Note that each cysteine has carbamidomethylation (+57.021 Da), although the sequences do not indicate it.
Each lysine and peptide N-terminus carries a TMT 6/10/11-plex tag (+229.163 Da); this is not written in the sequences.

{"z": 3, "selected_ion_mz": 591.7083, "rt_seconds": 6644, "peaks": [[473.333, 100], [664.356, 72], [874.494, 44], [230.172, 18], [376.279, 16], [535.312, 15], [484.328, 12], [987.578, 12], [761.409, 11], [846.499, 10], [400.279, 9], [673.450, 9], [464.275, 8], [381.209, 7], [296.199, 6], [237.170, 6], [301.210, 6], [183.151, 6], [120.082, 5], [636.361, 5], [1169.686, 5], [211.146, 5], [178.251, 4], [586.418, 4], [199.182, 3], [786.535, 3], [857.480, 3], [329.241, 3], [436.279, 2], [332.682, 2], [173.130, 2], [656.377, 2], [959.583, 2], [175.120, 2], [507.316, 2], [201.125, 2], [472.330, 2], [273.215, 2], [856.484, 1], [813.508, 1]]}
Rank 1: AYAEPLLISIPK (confidence 99%)
Modifications: only the fixed ones
Chemical formula: C79[13C]8H143N15[15N]2O21
Monoisotopic mass: 1772.0854 Da
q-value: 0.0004
Organism: Desulfitobacterium hafniense
Residues whose order the peaks leave open: none
Fragment ions: 376.279 y1, 473.333 y2, 237.170 y2^2+, 586.418 y3, 673.450 y4, 786.535 y5, 301.210 b1, 464.275 b2, 535.312 b3, 664.356 b4, 761.409 b5, 874.494 b6, 987.578 b7, 856.484 b6-18, 1169.686 b9-18, 273.215 a1, 436.279 a2, 507.316 a3, 636.361 a4, 846.499 a6, 959.583 a7, 173.130 IS-28 internal, 183.151 PL-28 internal, 201.125 IS internal, 211.146 PL internal, 230.172 intact tag

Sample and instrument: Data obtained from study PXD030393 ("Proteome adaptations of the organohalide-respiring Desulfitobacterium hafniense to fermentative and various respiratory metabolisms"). The sample comes from Desulfitobacterium hafniense DCB-2. Recorded for this sample: strain: DCB-2; material: cells; extract: OFF-Gel peptide fraction; fraction: 06. The enzyme used for digestion was trypsin. Instrument = Orbitrap Fusion Lumos; fragmentation = HCD.